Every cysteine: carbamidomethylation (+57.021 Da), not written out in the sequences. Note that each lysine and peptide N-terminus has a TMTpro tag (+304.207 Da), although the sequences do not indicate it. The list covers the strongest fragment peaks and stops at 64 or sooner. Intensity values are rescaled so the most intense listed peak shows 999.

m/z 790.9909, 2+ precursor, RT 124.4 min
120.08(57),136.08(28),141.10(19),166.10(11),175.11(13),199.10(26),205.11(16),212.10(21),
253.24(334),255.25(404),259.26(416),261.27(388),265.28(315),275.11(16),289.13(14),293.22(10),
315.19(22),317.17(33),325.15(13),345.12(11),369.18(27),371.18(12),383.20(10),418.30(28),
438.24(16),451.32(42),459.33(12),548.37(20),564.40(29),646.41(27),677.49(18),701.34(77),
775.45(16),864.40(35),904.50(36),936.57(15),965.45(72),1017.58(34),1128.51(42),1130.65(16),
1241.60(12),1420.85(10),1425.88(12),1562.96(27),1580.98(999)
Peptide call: LVEEELLK
Confidence: fairly confident
Elemental formula: C60[13C]14H127N11[15N]4O21
Calculated mass: 1579.9682 Da
Intensity explained: 33%
Bonds covered: 6 of 7
Source protein: HIRA-interacting protein 3 (Hirip3, G3I4I2)
Location: 53-60
Observed mass: 1579.967 Da
Order not shown by the fragments: V2-E3
Annotated peaks: 1580.98 (precursor) | 451.32 (y1) | 904.50 (b5) | 1017.58 (b6) | 564.40 (y2) | 418.30 (b1) | 646.41 (b3) | 677.49 (y3) | 1130.65 (b7) | 775.45 (b4)

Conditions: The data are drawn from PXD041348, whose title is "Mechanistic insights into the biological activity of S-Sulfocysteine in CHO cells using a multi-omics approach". Organism: Cricetulus griseus. Recorded for this sample: run type: fraction series; strain: CHO-K1 GS; material: cells; extract: tryptic peptides, high pH reversed-phase fraction; fraction: fraction 2. The protein sample was treated with trypsin for digestion. Mass spectrometer: timsTOF Pro.